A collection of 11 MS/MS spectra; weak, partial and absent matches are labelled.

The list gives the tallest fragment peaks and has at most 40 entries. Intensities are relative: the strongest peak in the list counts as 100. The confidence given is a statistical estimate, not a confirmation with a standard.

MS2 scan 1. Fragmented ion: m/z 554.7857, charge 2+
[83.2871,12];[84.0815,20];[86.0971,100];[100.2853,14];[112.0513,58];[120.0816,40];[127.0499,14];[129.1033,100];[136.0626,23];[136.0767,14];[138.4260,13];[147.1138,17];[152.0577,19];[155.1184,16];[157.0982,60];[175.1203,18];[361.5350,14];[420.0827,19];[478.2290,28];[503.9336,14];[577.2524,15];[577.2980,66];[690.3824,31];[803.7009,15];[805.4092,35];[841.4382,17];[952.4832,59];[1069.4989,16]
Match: (ac)-IFDIVTSDR picked at isotope +1, 90%
Chemical formula: C49H78N12O17
Order not fixed by the main ion series: T6-D8
Fragment annotation: L/I immonium = 86.10; F immonium = 120.08; y1+ = 175.12; y4+ = 478.23; y5+ = 577.30; y6+ = 690.38; y7+ = 805.41; y8+ = 952.48

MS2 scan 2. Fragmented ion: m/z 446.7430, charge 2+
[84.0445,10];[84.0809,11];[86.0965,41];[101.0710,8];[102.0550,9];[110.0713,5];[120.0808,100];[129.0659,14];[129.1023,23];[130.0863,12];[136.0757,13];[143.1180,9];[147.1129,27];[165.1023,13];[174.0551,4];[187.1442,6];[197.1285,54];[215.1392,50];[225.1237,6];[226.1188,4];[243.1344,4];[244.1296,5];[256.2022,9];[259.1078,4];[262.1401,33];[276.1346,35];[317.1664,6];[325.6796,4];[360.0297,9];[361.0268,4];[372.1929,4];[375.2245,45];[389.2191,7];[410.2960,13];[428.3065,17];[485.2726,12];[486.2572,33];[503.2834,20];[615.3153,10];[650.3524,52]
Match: (ac)-SLFQEVK, 99%
Chemical formula: C41H65N9O13
Order not fixed by the main ion series: S1-L2, E5-V6
Fragment annotation: E-H2O immonium = 84.04; K-NH3 immonium = 84.08; L/I immonium = 86.10; Q immonium = 101.07; a1+ = 102.06; F immonium = 120.08; y1-H2O+ = 129.10; y1-NH3+ = 130.09; y1+ = 147.11; a2+ = 215.14; b2-H2O+ = 225.12; b2+ = 243.13; FQ internal = 276.13; y5-NH3++ = 317.17; y5++ = 325.68; b3-H2O+ = 372.19; y3+ = 375.22; LFQ internal = 389.22; y4-H2O+ = 485.27; y4-NH3+ = 486.26; y4+ = 503.28; y5+ = 650.35

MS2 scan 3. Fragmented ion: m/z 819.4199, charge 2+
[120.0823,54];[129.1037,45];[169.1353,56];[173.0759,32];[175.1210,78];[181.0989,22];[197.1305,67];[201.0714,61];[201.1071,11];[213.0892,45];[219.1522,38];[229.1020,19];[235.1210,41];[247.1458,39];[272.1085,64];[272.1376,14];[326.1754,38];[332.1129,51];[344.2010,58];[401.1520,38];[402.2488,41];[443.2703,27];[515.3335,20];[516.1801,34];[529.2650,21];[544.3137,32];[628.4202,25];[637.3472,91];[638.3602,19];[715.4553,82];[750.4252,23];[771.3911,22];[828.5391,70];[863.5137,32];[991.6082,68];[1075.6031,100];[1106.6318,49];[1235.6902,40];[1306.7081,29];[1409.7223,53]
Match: (ac)-PC(cam)TEDYLSLILNR picked at isotope +2, 99%
Chemical formula: C71H114N18O24S
Order not fixed by the main ion series: P1-T3, L11-N12
Fragment annotation: y1+ = 175.12; a2+ = 272.11; y2-NH3+ = 272.14; b3+ = 401.15; y3+ = 402.25; y4+ = 515.33; y5+ = 628.42; y6+ = 715.46; y7+ = 828.54; y8+ = 991.61; y9+ = 1106.63; y10+ = 1235.69

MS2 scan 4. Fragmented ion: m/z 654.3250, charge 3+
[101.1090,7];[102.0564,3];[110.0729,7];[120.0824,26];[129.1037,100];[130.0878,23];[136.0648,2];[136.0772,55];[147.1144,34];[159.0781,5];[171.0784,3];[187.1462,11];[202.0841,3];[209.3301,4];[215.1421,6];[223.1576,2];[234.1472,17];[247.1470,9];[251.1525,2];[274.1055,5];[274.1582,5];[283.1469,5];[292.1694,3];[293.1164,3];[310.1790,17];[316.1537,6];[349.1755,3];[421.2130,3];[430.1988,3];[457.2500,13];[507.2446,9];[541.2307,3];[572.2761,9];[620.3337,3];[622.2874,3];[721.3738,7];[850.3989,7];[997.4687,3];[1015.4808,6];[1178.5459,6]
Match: no confident match

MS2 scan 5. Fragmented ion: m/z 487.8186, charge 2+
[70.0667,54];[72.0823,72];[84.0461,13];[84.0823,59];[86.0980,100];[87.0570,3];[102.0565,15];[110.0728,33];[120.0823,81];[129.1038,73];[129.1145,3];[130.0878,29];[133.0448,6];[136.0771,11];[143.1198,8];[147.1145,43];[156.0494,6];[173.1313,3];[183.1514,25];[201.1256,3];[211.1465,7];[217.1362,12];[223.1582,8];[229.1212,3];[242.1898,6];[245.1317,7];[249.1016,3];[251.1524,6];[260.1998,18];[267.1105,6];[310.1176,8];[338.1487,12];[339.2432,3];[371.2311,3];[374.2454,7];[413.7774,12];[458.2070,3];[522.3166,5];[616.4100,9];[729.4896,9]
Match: unassigned

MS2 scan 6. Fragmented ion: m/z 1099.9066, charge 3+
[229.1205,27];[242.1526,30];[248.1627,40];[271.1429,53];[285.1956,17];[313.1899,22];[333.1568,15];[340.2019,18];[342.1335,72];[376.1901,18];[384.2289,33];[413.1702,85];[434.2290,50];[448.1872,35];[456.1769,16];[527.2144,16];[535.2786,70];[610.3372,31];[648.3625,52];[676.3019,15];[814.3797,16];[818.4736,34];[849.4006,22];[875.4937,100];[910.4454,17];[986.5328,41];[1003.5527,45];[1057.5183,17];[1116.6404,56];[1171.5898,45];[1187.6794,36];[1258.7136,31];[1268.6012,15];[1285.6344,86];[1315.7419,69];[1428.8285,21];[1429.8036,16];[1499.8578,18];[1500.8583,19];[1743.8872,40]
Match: unidentified

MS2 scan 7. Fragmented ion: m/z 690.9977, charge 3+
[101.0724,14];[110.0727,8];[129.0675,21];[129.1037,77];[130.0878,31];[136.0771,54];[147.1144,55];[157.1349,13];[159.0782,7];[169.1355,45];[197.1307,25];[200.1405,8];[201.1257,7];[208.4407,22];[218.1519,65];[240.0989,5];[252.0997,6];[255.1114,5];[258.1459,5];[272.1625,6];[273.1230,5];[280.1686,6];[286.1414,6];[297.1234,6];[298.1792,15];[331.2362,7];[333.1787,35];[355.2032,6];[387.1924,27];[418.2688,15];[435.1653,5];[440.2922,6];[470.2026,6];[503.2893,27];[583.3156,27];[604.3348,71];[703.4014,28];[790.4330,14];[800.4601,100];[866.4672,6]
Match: unassigned

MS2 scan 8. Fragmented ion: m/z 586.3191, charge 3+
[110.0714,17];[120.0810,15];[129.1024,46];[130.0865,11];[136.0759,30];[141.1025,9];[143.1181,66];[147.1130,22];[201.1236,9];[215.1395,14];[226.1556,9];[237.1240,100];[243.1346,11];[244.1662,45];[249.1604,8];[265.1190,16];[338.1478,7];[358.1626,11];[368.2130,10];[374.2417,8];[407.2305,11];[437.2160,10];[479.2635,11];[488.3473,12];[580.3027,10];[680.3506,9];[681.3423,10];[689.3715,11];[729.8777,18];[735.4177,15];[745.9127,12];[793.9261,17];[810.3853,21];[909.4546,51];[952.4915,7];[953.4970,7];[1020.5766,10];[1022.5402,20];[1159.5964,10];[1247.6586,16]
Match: unknown

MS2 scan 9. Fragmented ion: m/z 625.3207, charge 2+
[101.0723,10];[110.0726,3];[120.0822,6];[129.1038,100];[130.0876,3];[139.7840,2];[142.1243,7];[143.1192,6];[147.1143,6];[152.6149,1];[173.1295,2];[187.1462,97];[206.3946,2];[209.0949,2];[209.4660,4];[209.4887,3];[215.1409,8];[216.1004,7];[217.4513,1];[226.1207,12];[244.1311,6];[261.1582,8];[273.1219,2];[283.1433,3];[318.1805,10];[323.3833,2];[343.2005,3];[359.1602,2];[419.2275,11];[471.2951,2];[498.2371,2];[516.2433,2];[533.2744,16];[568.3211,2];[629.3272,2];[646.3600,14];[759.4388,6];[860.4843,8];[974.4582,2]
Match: (ac)-KTFNILTY(ph)K, 90% / (ac)-KTFNILT(ph)YK, 5%
Localization is not certain.
Chemical formula: C56H89N12O18P
Order not fixed by the main ion series: K1-F3
Fragment annotation for the first candidate: F immonium = 120.08; y1-H2O+ = 129.10; y1-NH3+ = 130.09; a1+ = 143.12; y1+ = 147.11; b3+ = 419.23; b4-NH3+ = 516.24; b4+ = 533.27; b5-NH3+ = 629.33; b5+ = 646.36; b6+ = 759.44; b7+ = 860.48

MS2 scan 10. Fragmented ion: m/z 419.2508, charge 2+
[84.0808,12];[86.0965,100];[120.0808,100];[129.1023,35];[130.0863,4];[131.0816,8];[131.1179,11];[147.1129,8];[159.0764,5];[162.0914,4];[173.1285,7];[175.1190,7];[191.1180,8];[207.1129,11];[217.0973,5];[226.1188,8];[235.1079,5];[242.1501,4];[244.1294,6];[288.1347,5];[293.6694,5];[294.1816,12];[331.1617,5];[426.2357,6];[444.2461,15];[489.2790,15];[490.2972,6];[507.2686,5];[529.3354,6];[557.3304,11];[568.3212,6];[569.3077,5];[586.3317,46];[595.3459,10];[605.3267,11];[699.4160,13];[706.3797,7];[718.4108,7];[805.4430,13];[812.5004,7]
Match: KN(deam)SLIMK picked at isotope +3, 90%
Chemical formula: C36H67N9O11S
Order not fixed by the main ion series: none
Fragment annotation: K-NH3 immonium = 84.08; L/I immonium = 86.10; y1-H2O+ = 129.10; y1-NH3+ = 130.09; y1+ = 147.11; b2-H2O+ = 226.12; b2+ = 244.13; b3+ = 331.16; b4-H2O+ = 426.24; b4+ = 444.25; a5+ = 529.34; b5+ = 557.33; y6+ = 706.38

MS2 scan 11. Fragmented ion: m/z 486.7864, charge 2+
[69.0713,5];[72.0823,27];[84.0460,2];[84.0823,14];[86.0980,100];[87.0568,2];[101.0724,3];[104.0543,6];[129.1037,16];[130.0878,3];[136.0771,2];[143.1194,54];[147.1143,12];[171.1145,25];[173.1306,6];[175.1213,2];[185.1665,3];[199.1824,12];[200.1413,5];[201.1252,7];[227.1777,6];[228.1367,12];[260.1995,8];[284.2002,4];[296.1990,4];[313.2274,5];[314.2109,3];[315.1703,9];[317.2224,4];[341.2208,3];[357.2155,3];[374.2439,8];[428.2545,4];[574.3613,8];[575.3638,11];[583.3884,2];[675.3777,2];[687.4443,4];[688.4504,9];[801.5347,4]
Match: KN(deam)ALLGDIK, 98%
Chemical formula: C43H77N11O14
Order not fixed by the main ion series: K1-A3, L5-D7
Fragment annotation: K-NH3 immonium = 84.08; L/I immonium = 86.10; y1-H2O+ = 129.10; y1-NH3+ = 130.09; y1+ = 147.11; y2+ = 260.20; LLG internal = 284.20; b3+ = 315.17; y3-H2O+ = 357.22; b4+ = 428.25

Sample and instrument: Sample from Borreliella burgdorferi.